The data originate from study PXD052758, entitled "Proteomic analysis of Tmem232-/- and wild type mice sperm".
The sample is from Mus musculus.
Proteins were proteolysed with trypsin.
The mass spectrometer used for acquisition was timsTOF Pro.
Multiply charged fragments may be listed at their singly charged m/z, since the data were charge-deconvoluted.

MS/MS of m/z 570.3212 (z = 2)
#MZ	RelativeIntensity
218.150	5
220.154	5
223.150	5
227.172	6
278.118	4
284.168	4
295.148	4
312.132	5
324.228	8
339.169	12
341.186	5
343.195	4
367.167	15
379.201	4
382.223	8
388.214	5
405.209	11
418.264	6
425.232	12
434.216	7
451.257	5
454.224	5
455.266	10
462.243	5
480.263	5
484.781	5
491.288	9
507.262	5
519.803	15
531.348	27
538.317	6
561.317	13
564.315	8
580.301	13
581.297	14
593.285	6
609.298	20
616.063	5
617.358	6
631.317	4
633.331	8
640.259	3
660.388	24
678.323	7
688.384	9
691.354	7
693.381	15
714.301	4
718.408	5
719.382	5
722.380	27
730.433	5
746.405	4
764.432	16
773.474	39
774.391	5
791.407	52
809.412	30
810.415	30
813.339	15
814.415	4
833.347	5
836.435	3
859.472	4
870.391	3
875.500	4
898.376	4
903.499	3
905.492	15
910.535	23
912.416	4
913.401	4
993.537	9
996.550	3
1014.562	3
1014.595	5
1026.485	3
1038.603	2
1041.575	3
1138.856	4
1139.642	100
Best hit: TGAHLELSLAK
Confidence: high, 99%
Modified residues: none | Calculated mass: 1138.6346 Da | Matched intensity: 54% | Bond coverage: 10 of 10 | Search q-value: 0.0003 | Source protein: Vigilin (Hdlbp, Q8VDJ3) | Position in protein: 111-121 | Taxon: Mus musculus | Residues whose order the peaks leave open: none
Labelled peaks:
precursor+ 1139.642
b_8-H2O+ 791.407
y_7+ 773.474
b_8+ iso1 810.415
b_8+ 809.412
b_7+ 722.380
y_5+ 531.348
y_6+ 660.388
y_8+ 910.535
b_6+ 609.298
b_4+ 367.167
y_10++ 519.803
precursor-H2O++ 561.317
b_8++ 405.209
y_9++ 491.288
b_10+ 993.537
y_4+ 418.264
y_2+ 218.150
b_5-H2O+ 462.243
y_10+ 1038.603